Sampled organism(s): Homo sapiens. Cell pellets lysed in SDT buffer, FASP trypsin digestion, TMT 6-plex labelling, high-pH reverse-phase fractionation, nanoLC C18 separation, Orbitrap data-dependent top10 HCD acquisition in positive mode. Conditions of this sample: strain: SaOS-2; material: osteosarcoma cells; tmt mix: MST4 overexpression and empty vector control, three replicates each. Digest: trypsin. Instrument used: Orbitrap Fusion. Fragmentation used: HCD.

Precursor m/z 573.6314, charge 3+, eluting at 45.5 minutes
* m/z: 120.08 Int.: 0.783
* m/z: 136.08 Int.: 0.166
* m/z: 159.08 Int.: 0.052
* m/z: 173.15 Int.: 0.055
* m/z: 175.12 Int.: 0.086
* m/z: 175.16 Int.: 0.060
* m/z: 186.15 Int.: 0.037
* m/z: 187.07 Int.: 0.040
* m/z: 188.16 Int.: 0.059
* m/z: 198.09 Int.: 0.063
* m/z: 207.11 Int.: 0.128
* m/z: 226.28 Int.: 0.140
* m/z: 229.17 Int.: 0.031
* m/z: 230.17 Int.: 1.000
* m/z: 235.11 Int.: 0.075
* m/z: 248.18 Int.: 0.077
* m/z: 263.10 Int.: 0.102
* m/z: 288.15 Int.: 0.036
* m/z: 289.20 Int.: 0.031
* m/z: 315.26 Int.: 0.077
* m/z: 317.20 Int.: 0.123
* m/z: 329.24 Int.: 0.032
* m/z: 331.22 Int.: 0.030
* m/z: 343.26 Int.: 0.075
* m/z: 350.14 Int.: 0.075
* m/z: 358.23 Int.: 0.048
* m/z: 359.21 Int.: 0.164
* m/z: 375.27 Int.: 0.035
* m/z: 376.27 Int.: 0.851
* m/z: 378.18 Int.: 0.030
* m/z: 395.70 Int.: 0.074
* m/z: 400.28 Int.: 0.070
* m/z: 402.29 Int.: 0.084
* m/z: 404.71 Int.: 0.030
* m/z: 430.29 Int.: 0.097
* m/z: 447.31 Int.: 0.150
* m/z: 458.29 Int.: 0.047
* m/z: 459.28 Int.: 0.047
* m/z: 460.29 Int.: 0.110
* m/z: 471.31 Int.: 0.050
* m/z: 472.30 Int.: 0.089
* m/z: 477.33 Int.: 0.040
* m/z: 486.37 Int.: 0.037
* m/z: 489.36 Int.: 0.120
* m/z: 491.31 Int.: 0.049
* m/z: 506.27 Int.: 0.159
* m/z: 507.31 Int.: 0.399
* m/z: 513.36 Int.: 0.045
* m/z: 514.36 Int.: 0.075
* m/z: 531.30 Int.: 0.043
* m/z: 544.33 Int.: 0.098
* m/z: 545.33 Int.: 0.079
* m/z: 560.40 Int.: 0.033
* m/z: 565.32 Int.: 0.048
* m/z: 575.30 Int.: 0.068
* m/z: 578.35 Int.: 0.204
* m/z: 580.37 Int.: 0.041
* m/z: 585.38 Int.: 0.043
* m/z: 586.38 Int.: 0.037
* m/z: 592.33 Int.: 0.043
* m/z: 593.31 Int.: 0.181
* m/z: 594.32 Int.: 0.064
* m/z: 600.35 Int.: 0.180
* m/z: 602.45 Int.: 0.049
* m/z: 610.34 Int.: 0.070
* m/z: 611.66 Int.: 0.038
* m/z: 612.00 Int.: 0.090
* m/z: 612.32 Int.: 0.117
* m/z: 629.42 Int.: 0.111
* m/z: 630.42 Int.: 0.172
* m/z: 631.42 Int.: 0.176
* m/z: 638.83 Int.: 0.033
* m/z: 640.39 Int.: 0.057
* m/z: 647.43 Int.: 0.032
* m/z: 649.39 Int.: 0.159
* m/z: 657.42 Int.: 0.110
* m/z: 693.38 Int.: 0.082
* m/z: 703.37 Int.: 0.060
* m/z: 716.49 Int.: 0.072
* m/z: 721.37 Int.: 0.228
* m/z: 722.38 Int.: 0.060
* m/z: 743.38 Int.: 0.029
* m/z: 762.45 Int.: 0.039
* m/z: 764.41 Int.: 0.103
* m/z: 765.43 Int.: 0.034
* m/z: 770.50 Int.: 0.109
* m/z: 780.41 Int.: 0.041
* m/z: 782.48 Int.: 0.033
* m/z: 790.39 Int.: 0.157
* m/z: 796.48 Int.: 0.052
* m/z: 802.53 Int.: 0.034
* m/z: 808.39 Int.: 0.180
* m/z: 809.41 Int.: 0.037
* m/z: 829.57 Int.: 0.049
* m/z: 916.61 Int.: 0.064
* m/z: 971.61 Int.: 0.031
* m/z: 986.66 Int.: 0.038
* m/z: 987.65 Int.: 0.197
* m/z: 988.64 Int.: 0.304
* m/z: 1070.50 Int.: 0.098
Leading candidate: (+229.16)-EFSQSFDAAMK(+229.16) (almost certain)
Modified residues: a TMT 6/10/11-plex tag on the N-terminus and a TMT 6/10/11-plex tag on K11
Formula: C71[13C]8H121N15[15N]2O23S
Theoretical neutral mass: 1717.8751 Da
Explained intensity: 44%
Cleavages seen: 10 of 10
From protein: Ubiquitin carboxyl-terminal hydrolase isozyme L5 (UCHL5, Q9Y5K5)
Residues: 116-126
Peak identities: 376.27 = y1, 507.31 = y2, 578.35 = y3, 649.39 = y4, 764.41 = y5, 359.21 = b1, 506.27 = b2, 593.31 = b3, 721.37 = b4, 808.39 = b5, 1070.50 = b7, 575.30 = b3-H2O, 790.39 = b5-H2O, 331.22 = a1, 565.32 = a3, 120.08 = immonium F, 230.17 = tag ion